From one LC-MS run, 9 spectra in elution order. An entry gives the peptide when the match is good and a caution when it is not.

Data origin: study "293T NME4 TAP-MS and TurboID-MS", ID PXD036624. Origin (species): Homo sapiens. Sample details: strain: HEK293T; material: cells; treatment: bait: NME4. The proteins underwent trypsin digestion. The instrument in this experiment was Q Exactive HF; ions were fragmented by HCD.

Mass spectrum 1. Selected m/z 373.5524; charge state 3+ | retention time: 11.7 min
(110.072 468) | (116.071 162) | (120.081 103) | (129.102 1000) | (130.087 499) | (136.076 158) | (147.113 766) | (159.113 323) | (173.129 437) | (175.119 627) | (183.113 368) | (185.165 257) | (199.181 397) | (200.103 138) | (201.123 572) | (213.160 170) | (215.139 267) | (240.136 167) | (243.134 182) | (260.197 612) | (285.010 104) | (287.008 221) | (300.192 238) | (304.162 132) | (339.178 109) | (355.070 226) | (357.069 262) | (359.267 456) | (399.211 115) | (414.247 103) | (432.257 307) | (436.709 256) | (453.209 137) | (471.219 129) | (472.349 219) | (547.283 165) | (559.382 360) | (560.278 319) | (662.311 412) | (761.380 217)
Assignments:
- 147.113: y1
- 260.197: y2
- 359.267: y3
- 472.349: y4
- 559.382: y5
- 129.102: y1-H2O
- 130.087: y1-NH3
- 240.136: b2-H2O
- 471.219: b5-H2O
- 300.192: int(SLV)
Candidate: EKGSSASLVLK (near certain)
Explained intensity: 37% | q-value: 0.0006 | Residues whose order the peaks leave open: E1-A6

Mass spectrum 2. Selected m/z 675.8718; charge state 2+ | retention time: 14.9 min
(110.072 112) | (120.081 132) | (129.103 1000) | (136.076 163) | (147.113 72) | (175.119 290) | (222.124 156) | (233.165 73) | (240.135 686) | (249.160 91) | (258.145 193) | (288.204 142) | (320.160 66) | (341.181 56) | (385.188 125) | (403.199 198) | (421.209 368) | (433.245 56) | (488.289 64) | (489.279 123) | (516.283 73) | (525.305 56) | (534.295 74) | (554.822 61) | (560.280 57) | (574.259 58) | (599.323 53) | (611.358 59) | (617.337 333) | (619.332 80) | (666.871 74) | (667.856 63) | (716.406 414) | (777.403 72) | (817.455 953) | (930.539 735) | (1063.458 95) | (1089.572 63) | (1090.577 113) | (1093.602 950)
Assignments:
- 175.119: y1
- 489.279: y4
- 617.337: y5
- 716.406: y6
- 817.455: y7
- 930.539: y8
- 1093.602: y9
- 611.358: y10²⁺
- 258.145: b2
- 421.209: b3
- 534.295: b4
- 599.323: y5-H2O
- 240.135: b2-H2O
- 403.199: b3-H2O
- 516.283: b4-H2O
- 666.871: precursor-H2O²⁺
- 136.076: immonium Y
Candidate: EKYLTVQNTVR (near certain)
Explained intensity: 67% | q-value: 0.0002 | Residues whose order the peaks leave open: N8-V10

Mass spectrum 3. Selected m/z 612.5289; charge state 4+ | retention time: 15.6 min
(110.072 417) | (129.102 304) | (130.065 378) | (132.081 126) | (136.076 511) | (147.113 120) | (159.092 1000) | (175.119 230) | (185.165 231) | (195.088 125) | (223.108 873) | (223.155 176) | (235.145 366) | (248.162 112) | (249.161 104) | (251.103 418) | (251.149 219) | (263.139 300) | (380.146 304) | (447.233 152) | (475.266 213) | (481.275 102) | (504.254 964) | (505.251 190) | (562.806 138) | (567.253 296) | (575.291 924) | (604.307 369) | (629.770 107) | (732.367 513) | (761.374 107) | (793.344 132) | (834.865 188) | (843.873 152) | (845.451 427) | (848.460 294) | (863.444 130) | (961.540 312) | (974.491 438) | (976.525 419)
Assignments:
- 175.119: y1
- 447.233: y5
- 504.254: y6
- 575.291: y7
- 761.374: y8
- 195.088: b2
- 567.253: b5
- 629.770: b11²⁺
- 793.344: b15²⁺
- 843.873: b16²⁺
- 834.865: b16-H2O²⁺
- 110.072: immonium H
- 159.092: immonium W
Candidate: HGKEDPDNMPHVGGNTWAGGTGGR (very likely)
Explained intensity: 37% | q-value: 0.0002 | Residues whose order the peaks leave open: H1-G2, K3-D5, P6-H11, V12-N15, G20-G23

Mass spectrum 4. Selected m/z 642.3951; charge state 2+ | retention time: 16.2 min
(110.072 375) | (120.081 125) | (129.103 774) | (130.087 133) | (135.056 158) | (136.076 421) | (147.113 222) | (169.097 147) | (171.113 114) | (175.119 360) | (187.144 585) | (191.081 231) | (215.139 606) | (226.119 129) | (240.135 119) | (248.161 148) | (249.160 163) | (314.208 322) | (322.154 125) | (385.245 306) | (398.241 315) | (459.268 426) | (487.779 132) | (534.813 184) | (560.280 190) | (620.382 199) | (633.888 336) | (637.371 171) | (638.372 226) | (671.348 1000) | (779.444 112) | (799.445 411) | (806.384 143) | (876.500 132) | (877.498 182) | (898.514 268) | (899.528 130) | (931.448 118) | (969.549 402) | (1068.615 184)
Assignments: none made
Candidate: none found

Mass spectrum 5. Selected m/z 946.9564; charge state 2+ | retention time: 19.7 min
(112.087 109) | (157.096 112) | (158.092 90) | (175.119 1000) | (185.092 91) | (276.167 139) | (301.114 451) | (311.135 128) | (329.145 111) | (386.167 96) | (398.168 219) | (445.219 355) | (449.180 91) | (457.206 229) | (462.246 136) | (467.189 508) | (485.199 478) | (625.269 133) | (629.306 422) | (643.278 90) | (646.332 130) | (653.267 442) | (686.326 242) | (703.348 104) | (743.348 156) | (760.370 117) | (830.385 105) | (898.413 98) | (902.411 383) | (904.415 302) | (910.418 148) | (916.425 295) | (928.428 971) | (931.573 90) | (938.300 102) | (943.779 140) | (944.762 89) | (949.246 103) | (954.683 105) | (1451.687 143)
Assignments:
- 1451.687: y12
- 329.145: b3
- 311.135: b3-H2O
- 112.087: immonium R-NH3
Candidate: EQAIGEYEDLRAENQK (toss-up); else AEHTPM(+15.99)APGGSTHRRDR at M+1 (long shot)
Another sequence also explains some of the peaks.

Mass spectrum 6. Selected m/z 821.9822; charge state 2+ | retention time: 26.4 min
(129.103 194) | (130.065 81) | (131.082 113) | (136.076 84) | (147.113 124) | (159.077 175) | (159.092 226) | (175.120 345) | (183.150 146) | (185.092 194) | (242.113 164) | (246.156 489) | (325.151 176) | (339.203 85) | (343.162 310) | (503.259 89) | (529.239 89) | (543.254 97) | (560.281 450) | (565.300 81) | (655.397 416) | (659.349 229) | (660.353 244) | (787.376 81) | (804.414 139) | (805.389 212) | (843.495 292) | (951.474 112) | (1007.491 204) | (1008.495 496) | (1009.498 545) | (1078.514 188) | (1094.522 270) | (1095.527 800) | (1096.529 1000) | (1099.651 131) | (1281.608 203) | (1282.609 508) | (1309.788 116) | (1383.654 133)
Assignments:
- 147.113: y1
- 843.495: y8
- 1099.651: y11
- 1309.788: y13
- 655.397: y13²⁺
- 129.103: y1-H2O
- 136.076: immonium Y
Candidate: YGIPIGAKPTSVQLAK (very likely)
Explained intensity: 14% | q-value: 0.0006 | Residues whose order the peaks leave open: Y1-I3, P4-I5, G6-K8, P9-A15

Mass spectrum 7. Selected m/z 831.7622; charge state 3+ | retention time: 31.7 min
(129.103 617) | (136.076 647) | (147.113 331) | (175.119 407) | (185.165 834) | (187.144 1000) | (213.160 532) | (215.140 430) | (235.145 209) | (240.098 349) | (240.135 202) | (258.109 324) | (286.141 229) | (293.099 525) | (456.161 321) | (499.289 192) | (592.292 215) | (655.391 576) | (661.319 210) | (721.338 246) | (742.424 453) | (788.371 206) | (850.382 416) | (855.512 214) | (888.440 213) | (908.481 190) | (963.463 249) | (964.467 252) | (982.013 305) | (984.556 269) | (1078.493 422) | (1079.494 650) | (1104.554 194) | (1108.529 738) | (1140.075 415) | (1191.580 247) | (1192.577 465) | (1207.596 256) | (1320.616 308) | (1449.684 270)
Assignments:
- 147.113: y1
- 655.391: y6
- 742.424: y7
- 855.512: y8
- 984.556: y9
- 908.481: y17²⁺
- 982.013: y18²⁺
- 1104.554: y20²⁺
- 1140.075: y21²⁺
- 215.140: b2
- 129.103: y1-H2O
- 187.144: a2
- 286.141: int(SPT)
Candidate: TIANMFGSSEKETIELSPTGRPK (very likely)
Explained intensity: 35% | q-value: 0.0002 | Residues whose order the peaks leave open: T1-I2, N4-M5, G7-I14, P18-P22
Likely interfering peptide: LVEQLDIEETEQSK/2 at m/z 830.92, with b2 213.160, y5 592.292, y6 721.338, y7 850.382, y8 963.463, y9 1078.493, y10 1191.580

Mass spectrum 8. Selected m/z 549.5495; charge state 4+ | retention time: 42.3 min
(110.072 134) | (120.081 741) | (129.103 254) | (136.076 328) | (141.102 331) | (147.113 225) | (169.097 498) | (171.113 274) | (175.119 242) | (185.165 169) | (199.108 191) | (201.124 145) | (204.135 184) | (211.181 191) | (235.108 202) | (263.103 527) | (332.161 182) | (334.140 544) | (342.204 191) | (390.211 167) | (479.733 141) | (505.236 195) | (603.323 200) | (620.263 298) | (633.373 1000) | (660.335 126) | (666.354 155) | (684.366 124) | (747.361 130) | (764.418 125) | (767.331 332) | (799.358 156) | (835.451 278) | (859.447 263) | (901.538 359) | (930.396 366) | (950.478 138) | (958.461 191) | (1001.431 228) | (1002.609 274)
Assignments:
- 147.113: y1
- 660.335: y7
- 747.361: y8
- 958.461: y10
- 479.733: y10²⁺
- 835.451: y17²⁺
- 684.366: b8
- 129.103: y1-H2O
- 201.124: y2-NH3
- 666.354: b8-H2O
- 185.165: a2
Candidate: LVGQGASAVLLDLPNSGGEAQAK (very likely)
Explained intensity: 18% | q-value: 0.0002 | Residues whose order the peaks leave open: L1-A6, S7-A8, V9-L13, P14-N15, G17-A22
Likely interfering peptide: FDAMPFTLR/2 at m/z 549.28, with y1 175.119, b2 263.103, b3 334.140, y5 633.373, y6 764.418, y8 950.478

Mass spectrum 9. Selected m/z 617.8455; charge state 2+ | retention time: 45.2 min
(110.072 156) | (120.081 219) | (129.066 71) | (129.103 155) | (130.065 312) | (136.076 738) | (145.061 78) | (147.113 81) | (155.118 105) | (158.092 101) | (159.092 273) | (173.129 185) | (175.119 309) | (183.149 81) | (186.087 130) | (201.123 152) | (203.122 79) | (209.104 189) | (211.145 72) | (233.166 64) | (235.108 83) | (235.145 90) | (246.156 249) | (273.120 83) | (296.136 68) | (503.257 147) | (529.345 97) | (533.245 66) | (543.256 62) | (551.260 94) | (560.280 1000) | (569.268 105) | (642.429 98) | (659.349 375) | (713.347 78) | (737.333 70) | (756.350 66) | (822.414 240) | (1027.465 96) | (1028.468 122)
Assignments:
- 175.119: y1
- 246.156: y2
- 529.345: y5
- 642.429: y6
- 158.092: y1-NH3
- 136.076: immonium Y
Candidate: DSYNLLLVAAR (very likely)
Explained intensity: 23% | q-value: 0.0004 | Residues whose order the peaks leave open: D1-L5, L7-A9